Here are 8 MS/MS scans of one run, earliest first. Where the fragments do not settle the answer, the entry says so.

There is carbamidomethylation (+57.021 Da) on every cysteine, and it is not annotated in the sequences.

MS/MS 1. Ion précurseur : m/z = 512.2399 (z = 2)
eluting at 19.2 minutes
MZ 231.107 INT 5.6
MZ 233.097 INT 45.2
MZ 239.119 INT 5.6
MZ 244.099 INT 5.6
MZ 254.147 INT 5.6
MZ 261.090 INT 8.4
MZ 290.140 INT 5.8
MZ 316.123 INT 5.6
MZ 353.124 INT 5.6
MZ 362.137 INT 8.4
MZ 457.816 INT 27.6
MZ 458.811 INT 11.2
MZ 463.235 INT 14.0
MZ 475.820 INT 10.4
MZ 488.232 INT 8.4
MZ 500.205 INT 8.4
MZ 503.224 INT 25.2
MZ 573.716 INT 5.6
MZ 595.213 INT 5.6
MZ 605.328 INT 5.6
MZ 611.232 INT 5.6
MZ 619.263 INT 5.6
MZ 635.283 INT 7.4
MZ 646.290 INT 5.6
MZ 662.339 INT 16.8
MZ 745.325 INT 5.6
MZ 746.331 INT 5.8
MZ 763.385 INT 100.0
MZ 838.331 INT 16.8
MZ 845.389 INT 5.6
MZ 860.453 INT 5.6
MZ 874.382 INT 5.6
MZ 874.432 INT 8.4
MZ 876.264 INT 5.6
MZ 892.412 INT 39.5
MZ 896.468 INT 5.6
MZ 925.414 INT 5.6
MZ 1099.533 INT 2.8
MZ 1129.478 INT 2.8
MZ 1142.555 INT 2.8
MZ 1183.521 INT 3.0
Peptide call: METGTEEVK
Confidence: moderate
Ions assigned: y6 (662.34); y7 (763.39); y8 (892.41); b2 (261.09); b3 (362.14); a2 (233.10); parent-H2O 2+ (503.22)

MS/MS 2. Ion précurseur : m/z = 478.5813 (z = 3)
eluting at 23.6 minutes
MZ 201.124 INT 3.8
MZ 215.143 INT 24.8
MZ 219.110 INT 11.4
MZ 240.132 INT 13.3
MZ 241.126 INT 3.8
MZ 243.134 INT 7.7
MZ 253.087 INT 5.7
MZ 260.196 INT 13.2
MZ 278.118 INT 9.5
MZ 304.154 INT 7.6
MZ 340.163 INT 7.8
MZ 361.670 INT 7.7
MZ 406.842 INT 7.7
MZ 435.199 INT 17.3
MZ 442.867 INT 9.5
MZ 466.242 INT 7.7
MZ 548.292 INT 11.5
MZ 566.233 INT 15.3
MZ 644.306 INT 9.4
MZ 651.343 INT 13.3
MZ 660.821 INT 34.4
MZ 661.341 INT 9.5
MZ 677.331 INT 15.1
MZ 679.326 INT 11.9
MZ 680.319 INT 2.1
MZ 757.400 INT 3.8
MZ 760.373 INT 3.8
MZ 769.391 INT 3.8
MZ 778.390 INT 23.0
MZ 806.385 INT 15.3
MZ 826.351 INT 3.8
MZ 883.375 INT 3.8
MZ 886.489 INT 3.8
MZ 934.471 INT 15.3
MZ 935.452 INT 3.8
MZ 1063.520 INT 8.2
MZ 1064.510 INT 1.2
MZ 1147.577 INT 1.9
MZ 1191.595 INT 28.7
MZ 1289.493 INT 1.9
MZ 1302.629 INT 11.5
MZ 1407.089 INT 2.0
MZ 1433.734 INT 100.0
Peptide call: IEKEKEELMER
Confidence: very strong
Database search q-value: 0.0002
Ions assigned: y3 (435.20); y4 (548.29); y5 (677.33); y6 (806.39); y7 (934.47); y8 (1063.52); y9 (1191.60); y10 2+ (660.82); b2 (243.13); b6 (757.40); y10-H2O (1302.63); a2 (215.14); parent (1433.73)

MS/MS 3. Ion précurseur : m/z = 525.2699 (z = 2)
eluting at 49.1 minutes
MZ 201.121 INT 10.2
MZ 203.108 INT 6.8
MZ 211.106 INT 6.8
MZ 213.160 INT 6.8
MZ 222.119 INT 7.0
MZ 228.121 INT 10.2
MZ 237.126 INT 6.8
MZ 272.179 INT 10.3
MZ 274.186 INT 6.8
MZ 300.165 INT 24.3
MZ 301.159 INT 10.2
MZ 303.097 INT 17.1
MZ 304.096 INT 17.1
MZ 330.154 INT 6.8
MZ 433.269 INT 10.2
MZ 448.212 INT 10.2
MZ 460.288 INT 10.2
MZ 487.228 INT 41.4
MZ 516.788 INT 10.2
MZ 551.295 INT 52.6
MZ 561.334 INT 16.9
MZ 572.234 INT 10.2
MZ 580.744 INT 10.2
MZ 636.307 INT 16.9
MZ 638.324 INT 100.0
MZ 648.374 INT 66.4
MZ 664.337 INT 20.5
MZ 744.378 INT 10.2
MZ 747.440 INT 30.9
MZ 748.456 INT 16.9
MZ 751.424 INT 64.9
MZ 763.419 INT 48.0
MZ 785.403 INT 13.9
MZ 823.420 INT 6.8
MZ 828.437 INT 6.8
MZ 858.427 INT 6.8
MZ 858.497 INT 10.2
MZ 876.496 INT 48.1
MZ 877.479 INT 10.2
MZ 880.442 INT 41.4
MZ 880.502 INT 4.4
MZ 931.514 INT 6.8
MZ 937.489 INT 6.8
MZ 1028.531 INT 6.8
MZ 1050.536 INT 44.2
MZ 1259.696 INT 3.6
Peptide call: [Acetyl]-MEVSTSVVR
Confidence: very strong
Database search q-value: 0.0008
Ions assigned: y2 (274.19); y4 (460.29); y5 (561.33); y6 (648.37); y7 (747.44); y8 (876.50); b2 (303.10); b5-H2O (572.23)

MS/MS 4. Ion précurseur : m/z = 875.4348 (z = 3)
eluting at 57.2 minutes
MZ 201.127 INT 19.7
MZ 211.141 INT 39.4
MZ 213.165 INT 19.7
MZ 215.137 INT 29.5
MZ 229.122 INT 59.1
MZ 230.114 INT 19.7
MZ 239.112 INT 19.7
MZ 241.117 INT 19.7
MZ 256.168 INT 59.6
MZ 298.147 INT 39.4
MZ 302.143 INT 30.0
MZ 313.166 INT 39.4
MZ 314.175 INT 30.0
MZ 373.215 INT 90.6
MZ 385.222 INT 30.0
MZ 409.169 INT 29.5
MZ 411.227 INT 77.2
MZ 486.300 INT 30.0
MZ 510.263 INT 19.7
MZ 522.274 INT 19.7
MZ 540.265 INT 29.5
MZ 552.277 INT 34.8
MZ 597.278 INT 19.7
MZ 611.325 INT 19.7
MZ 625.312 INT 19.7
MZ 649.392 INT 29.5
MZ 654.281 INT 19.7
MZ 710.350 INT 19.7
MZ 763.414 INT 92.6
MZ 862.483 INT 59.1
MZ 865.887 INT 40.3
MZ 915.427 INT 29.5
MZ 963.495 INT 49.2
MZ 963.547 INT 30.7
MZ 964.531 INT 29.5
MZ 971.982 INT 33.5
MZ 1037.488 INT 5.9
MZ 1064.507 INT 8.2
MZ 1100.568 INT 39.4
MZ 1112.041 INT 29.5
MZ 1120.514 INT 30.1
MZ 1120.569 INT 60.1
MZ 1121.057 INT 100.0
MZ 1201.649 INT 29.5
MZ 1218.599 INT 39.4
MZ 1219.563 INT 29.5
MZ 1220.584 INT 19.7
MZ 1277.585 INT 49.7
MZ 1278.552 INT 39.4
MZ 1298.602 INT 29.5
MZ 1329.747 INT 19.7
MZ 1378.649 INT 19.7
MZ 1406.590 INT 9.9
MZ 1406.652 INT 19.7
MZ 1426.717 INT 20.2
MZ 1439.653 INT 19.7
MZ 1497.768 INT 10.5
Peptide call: GVVEPAELVDNGDQTHTVNYIPTR
Confidence: strong
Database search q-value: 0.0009
Ions assigned: y3 (373.22); y4 (486.30); y6 (763.41); y7 (862.48); y9 (1100.57); y10 (1201.65); y16 2+ (915.43); y17 2+ (971.98); y20 2+ (1120.57); b3 (256.17); y12-H2O (1426.72); y20-NH3 2+ (1112.04); b13-H2O (1277.59); b14-NH3 (1406.65); int. PAEL (411.23)

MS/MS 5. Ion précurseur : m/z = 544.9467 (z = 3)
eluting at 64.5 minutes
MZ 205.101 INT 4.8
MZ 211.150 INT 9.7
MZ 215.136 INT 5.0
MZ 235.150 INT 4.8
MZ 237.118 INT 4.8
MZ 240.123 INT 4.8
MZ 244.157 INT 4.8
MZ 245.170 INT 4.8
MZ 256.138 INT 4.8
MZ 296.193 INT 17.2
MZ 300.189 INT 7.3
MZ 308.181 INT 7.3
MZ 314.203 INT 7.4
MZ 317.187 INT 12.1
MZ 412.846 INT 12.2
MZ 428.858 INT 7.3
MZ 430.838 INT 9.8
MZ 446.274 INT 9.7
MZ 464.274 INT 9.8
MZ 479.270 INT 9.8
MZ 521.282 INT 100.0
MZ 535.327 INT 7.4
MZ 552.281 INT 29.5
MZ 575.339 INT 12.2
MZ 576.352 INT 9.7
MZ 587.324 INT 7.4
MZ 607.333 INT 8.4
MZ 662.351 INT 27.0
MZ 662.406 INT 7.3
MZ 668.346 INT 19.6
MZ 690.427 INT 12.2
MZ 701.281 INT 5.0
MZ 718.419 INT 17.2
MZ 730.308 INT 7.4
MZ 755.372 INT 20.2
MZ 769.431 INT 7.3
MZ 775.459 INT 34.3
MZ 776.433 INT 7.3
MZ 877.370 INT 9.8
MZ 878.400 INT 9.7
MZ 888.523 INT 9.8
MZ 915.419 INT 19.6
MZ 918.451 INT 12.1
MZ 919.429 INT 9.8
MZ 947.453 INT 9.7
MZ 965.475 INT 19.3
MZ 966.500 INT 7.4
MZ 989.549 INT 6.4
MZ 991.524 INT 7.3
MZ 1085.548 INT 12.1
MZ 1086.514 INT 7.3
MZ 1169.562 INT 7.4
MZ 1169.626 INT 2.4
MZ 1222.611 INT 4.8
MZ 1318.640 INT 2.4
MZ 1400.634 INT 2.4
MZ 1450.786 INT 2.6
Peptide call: SPILHGLCSFGFAAR
Confidence: strong
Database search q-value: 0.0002
Protein match: Peroxisomal multifunctional enzyme type 2 (hsd17b4, A0A8C7SNU0)
Ions assigned: y3 (317.19); y5 (521.28); y6 (668.35); y7 (755.37); y8 (915.42); b7 (718.42); b9 (965.48); b11 (1169.56); y12-NH3 (1318.64); b6-H2O (587.32); b9-H2O (947.45); a7 (690.43)

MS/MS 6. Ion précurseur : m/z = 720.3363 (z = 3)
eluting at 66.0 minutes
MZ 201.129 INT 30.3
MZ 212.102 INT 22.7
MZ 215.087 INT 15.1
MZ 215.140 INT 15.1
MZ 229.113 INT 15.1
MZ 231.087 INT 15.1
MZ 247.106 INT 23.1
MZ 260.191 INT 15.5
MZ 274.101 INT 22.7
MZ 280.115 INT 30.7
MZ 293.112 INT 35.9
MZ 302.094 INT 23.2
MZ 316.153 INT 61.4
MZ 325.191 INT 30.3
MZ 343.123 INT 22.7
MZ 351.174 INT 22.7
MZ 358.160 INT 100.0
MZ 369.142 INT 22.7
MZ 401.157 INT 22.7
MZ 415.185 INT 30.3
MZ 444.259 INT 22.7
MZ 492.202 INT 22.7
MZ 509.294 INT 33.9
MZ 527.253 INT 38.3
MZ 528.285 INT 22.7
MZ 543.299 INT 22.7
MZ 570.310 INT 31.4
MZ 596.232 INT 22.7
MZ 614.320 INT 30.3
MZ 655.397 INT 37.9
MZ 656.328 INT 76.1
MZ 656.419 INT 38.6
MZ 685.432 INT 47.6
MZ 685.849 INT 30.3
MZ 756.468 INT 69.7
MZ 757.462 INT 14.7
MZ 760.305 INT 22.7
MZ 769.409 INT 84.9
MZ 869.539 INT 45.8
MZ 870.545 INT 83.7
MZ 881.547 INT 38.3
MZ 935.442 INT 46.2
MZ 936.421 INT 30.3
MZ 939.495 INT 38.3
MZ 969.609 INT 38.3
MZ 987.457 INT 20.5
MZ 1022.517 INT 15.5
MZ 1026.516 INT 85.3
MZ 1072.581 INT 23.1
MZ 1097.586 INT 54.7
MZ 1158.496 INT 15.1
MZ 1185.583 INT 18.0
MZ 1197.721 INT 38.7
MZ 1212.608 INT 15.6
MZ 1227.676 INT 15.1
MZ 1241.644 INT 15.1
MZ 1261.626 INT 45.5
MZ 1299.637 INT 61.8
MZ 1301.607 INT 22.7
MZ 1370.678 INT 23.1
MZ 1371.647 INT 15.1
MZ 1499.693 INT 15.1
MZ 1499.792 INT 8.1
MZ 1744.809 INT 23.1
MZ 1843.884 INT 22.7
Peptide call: SVEYYFASDASAVIEHTNR
Confidence: strong
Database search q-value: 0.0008
Ions assigned: y5 (656.33); y6 (769.41); y8 (939.50); y9 (1026.52); y10 (1097.59); y11 (1212.61); y12 (1299.64); y13 (1370.68); y13 2+ (685.85); y16 (1843.88); b3 (316.15)

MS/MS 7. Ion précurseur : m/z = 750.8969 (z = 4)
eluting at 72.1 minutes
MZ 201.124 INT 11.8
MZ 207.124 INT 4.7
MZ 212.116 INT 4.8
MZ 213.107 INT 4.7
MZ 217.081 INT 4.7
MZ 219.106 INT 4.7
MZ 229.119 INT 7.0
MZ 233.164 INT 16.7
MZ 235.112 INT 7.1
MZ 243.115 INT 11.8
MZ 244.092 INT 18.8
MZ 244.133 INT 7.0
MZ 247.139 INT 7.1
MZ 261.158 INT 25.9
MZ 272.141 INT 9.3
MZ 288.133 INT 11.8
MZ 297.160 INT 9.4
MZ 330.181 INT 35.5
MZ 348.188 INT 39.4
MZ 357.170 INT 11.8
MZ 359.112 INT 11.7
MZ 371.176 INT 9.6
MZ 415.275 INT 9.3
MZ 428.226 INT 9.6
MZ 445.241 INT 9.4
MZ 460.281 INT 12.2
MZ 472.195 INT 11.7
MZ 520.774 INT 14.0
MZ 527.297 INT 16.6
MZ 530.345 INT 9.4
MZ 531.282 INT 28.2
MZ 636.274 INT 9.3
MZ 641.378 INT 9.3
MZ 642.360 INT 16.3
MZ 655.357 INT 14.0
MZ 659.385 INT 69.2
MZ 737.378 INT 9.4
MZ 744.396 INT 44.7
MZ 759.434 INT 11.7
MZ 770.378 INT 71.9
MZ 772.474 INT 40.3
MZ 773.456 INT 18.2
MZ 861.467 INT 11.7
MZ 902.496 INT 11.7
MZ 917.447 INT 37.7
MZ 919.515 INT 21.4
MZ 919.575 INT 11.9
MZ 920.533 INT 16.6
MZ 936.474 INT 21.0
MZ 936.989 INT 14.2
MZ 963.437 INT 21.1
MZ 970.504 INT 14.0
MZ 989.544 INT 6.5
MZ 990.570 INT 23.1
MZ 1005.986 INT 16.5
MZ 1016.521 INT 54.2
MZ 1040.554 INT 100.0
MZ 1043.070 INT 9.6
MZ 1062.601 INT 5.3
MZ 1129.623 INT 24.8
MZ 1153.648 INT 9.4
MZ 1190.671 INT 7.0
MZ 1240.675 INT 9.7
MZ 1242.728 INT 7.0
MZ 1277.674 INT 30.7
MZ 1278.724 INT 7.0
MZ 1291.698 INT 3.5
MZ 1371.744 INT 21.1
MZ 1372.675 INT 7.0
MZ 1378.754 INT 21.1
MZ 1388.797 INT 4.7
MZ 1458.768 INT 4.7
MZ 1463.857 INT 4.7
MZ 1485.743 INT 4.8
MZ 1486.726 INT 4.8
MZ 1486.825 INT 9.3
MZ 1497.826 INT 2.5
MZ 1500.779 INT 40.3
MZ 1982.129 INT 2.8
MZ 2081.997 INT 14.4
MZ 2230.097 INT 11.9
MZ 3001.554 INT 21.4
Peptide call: DRVGVQDFVLLENHTSEAAFIENLRK
Confidence: very strong
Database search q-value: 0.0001
Ions assigned: y4 (530.35); y5 (659.39); y6 (772.47); y8 (990.57); y10 (1190.67); y11 (1277.67); y12 (1378.75); y16 2+ (936.47); y19 3+ (744.40); b4 (428.23); b5 (527.30); b6 (655.36); b7 (770.38); b8 (917.45); b9 (1016.52); b12 (1371.74); b13 (1485.74); b18 2+ (1005.99); b19 (2082.00); y5-H2O (641.38); y5-NH3 (642.36); y7-NH3 (902.50); parent 2+ (1500.78); int. SE (217.08); int. FI-CO (233.16); int. QD (244.09); int. FI (261.16)

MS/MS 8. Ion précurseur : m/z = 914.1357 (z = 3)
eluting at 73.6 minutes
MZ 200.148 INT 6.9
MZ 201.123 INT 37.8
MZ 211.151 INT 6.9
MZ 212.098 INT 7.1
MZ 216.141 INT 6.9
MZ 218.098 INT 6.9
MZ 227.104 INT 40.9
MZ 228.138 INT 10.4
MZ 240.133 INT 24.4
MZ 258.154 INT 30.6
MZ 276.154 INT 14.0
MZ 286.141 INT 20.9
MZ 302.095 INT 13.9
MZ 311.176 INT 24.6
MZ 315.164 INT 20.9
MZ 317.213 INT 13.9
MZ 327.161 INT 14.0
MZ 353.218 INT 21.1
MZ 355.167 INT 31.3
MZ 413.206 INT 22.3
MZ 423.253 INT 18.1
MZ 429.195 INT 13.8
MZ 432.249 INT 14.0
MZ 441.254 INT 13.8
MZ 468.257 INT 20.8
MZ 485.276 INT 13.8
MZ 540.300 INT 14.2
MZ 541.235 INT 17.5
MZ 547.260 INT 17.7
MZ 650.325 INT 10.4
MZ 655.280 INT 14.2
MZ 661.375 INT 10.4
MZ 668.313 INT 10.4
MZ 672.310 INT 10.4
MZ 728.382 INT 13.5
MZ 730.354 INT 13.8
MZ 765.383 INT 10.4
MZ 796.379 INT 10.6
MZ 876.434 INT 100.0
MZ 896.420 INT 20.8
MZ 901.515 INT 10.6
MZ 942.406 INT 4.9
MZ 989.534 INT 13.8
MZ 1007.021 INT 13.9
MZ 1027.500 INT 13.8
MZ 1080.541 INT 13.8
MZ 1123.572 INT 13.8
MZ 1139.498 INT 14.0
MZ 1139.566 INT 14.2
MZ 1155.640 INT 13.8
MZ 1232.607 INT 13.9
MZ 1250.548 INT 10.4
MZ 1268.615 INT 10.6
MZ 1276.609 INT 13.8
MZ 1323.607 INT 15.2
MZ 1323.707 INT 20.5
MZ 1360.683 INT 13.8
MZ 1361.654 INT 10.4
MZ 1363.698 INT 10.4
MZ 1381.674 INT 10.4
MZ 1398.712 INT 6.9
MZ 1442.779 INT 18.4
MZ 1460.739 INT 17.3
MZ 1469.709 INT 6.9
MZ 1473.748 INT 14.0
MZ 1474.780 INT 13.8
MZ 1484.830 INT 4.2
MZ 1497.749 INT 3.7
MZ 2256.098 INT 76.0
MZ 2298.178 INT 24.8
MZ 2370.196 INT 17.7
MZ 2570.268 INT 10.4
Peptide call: GISLNPEQWNQLKDQISEIDDAVK
Confidence: strong
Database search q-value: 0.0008
Ions assigned: y3 (317.21); y4 (432.25); y8 (876.43); y9 (989.53); y11 (1232.61); y12 (1360.68); y19 (2256.10); y20 (2370.20); y22 (2570.27); b5 (485.28); b10 (1139.57); y13-H2O 2+ (728.38); y17-NH3 2+ (1007.02); b3-H2O (240.13); b4-H2O (353.22); b5-NH3 (468.26); b12-NH3 (1363.70); int. DAV (286.14)

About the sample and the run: The origin of the sample is Oncorhynchus mykiss. Digestion: trypsin. Acquisition was done on TripleTOF 5600.